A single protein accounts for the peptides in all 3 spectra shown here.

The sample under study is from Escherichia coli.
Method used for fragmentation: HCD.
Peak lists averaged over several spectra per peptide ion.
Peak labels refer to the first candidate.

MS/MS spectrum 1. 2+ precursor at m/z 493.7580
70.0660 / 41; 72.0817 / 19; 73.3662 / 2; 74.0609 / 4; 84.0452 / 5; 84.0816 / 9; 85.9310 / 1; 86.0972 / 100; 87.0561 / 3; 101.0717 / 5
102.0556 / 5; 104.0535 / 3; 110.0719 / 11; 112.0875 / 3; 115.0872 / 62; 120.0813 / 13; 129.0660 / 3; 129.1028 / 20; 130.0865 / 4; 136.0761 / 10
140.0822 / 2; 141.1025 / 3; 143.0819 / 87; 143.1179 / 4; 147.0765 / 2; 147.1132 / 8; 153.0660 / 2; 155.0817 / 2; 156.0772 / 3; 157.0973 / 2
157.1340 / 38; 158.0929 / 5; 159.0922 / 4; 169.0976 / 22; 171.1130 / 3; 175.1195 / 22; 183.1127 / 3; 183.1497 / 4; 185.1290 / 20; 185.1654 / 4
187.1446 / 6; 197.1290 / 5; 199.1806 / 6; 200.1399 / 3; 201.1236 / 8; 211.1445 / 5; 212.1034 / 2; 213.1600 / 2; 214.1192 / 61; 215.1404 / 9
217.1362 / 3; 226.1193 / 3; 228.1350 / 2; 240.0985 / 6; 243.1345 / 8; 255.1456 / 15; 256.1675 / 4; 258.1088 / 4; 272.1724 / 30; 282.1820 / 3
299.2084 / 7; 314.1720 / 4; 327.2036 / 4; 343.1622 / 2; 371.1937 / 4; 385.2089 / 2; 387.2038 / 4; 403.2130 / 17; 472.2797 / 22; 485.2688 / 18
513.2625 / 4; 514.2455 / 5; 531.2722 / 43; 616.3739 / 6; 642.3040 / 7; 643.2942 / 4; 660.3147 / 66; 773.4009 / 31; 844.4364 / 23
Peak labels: y(1) 175.1195, y(2) 272.1724, y(3) 403.2130, y(4) 531.2722, y(5) 660.3147, y(6) 773.4009, y(6)^2+ 387.2038, y(7) 844.4364, b(2) 143.0819, b(3) 214.1192, b(4) 327.2036, y(1)-NH3 158.0929, y(2)-NH3 255.1456, y(3)-H2O 385.2089, y(4)-H2O 513.2625, y(4)-NH3 514.2455, y(5)-H2O 642.3040, y(5)-NH3 643.2942, a(2) 115.0872, a(4) 299.2084, internal AL-CO 157.1340, internal AL 185.1290, internal LE-CO 215.1404, internal EQ-H2O 240.0985, internal LE 243.1345, internal AAL 256.1675, internal EQ 258.1088, internal ALE 314.1720, internal LEQ 371.1937, imm. P 70.0660, imm. E-H2O 84.0452, imm. L/I 86.0972, imm. Q 101.0717, imm. E 102.0556, imm. M 104.0535, imm. R-NH3 112.0875
Rank 1: AAALEQMPR - 99%

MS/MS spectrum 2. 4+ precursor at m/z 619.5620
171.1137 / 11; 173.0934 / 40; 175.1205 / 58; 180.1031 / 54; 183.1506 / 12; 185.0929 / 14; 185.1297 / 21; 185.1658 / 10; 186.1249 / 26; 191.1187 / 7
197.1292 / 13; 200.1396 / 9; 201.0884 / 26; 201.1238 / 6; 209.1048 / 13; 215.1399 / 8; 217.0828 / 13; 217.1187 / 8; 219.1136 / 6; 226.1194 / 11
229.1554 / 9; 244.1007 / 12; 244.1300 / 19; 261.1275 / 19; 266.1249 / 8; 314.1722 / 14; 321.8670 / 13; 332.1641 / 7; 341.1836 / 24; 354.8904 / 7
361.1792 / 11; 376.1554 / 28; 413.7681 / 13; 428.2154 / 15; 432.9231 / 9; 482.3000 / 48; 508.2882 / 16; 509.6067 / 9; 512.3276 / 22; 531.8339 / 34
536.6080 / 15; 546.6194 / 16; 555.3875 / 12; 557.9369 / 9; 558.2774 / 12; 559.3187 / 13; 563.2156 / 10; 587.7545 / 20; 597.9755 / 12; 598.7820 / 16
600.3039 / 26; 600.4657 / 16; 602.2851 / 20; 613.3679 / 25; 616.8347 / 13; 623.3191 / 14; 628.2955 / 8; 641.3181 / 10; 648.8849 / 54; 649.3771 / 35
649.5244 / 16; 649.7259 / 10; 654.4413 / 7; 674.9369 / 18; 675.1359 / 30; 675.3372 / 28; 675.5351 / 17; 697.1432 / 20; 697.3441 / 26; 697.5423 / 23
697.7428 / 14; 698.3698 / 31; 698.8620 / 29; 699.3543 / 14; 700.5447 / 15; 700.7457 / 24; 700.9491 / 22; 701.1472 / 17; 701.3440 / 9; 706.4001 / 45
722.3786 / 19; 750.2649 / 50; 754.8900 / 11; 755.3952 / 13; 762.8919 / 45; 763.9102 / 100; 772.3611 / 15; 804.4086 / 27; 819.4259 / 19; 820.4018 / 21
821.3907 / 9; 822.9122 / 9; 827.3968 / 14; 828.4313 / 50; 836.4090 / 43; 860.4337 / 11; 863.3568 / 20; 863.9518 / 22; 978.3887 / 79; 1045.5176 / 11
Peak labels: y(1) 175.1205, y(5) 654.4413, y(7)^2+ 413.7681, y(8)^2+ 482.3000, y(8)^3+ 321.8670, y(9)^2+ 531.8339, y(9)^3+ 354.8904, y(10)^2+ 613.3679, y(11)^2+ 648.8849, y(11)^3+ 432.9231, y(12)^2+ 706.4001, y(13)^2+ 763.9102, y(13)^3+ 509.6067, y(14)^2+ 828.4313, y(15)^2+ 863.9518, y(18)^2+ 1045.5176, y(18)^3+ 697.3441, b(2) 201.0884, b(6) 602.2851, b(8) 820.4018, y(13)-H2O^2+ 754.8900, y(13)-NH3^2+ 755.3952, y(14)-H2O^2+ 819.4259, b(4)-NH3^2+ 185.0929, a(2) 173.0934, y(11)^2+ 13C 649.3771
Rank 1: AEGKSEFAEN[Deamidated]DAYVHATPLIRR - 99%

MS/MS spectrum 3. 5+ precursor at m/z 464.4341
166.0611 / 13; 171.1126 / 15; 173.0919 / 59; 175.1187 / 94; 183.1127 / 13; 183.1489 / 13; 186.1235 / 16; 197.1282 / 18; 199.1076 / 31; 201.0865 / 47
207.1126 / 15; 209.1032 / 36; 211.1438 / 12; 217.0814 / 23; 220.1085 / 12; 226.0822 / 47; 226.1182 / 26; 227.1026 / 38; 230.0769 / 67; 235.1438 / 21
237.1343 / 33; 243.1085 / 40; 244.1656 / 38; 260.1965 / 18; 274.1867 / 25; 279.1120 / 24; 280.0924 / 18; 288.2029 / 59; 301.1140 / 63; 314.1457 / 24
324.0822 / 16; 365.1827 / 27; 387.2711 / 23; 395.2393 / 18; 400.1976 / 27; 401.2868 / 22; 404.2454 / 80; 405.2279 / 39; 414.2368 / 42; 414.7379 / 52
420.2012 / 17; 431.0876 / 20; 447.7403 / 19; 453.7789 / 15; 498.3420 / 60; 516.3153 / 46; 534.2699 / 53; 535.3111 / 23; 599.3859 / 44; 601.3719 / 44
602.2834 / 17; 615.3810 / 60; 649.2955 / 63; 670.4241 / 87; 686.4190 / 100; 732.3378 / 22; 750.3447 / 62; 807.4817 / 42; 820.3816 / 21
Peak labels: y(1) 175.1187, y(2) 288.2029, y(3) 401.2868, y(4) 498.3420, y(5) 599.3859, y(6) 670.4241, y(7) 807.4817, y(7)^2+ 404.2454, y(8)^2+ 453.7789, y(9)^2+ 535.3111, b(2) 201.0865, b(6) 602.2834, b(8) 820.3816, y(7)-H2O^2+ 395.2393, a(2) 173.0919, internal NDA 301.1140, internal YVH 400.1976
Rank 1: AEGKSEFAENDAYVHATPLIR - 99%

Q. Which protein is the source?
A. Dihydrolipoyllysine-residue acetyltransferase component of pyruvate dehydrogenase complex (aceF, P06959).

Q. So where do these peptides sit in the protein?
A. AEGKSEFAENDAYVHATPLIR (314-334), AEGKSEFAENDAYVHATPLIRR (314-335), AAALEQMPR (468-476).

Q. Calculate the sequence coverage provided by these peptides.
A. 31/630 residues (5%).